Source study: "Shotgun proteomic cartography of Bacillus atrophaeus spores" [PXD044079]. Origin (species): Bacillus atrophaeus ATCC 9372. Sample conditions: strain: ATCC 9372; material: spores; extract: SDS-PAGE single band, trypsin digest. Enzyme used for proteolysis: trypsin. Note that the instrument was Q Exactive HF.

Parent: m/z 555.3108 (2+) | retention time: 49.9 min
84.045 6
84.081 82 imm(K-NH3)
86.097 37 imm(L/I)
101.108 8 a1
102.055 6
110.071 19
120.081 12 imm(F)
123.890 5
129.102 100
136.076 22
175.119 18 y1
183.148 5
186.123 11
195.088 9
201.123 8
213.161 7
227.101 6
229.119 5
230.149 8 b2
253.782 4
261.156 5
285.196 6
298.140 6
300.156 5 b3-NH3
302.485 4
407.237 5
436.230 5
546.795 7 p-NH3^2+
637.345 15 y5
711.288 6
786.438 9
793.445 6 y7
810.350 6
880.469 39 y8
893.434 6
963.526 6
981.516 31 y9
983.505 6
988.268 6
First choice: KTSGVFIMAR
Confidence in the match: 99%
Molecular formula: C49H84N14O13S
Precursor mass error: +0.7 ppm
Matched intensity: 48%
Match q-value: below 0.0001
Organism: Bacillus atrophaeus